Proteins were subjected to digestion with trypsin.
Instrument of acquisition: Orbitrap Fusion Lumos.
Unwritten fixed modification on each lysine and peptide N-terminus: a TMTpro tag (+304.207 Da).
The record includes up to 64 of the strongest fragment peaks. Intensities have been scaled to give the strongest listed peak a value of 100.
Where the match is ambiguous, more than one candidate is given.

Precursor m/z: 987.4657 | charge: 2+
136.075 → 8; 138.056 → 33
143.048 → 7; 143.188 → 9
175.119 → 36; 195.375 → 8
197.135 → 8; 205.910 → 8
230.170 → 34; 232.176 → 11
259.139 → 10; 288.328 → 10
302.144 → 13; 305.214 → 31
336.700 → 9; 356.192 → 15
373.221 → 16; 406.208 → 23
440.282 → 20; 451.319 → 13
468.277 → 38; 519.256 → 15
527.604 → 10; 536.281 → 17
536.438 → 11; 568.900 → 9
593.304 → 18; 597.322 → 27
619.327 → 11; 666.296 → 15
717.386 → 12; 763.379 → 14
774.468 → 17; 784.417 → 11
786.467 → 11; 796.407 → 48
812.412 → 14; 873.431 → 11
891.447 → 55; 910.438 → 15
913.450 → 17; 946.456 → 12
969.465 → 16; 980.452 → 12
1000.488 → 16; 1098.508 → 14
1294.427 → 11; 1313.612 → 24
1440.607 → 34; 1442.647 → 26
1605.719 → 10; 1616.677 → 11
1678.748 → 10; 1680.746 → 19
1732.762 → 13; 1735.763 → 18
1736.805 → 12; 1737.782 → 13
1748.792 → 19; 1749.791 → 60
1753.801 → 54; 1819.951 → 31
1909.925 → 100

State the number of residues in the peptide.
Length: 14 residues.

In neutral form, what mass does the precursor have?
In daltons, 1972.917, from (m/z − 1.00728) × 2.

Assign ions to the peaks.
y1 +R = 175.119; y3 +PT = 373.221; y4 +Y = 536.281; b1 +Y = 468.277; b2 +E = 597.322; b4 +SQ = 812.412; b5 +T = 913.450; b6 +S = 1000.488; y2-17 = 259.139; y3-17 = 356.192; y4-17 = 519.256; y5-17 = 666.296; y8-64 = 910.438; y12-64 = 1313.612; y13-64 = 1442.647; b12-18 = 1680.746; a1 = 440.282; a4 = 784.417; Imm-Y = 136.075; whole tag = 305.214

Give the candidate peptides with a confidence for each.
* YESQTSFGSM[+15.9949]YPTR | 99%

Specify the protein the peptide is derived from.
CXXC-type zinc finger protein 1 (Cxxc1, Q9CWW7), residues 513 to 526.

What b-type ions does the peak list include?
b1, b2, b4, b5 and b6.